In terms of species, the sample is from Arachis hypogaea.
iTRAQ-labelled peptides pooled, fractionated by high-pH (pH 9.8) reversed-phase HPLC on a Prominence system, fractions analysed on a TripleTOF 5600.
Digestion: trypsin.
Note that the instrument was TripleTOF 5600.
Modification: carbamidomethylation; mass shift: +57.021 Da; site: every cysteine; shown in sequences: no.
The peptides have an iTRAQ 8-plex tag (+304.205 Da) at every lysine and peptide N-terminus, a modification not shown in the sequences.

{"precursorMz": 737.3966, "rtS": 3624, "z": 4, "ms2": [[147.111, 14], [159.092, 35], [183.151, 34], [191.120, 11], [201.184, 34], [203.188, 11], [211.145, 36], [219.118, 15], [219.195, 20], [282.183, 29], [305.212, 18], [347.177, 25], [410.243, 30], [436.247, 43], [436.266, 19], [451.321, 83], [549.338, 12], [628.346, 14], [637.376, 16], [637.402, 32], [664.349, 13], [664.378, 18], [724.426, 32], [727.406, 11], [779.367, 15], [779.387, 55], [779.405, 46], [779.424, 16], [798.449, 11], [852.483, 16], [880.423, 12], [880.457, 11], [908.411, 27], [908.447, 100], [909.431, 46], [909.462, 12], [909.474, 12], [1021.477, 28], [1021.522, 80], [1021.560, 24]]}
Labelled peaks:
ion	m/z
y1	451.32
y2	637.40
y3	724.43
y5	852.48
b1	436.25
b2	549.34
b4	779.39
b5	908.45
b6	1021.52
int. IP-CO	183.15
int. IP	211.15
int. PLA	282.18
int. PLAQ	410.24
int. PLAQFA	628.35
W immonium	159.09
intact tag	305.21
Peptide matches:
1. MLDDEIPLAQFAVAFEGASWK | 90%
Monoisotopic mass: 2945.5458 Da; Mass error: +3.9 ppm; Measured neutral mass: 2945.557 Da; Order not fixed by the main ion series: P7-E16, G17-A18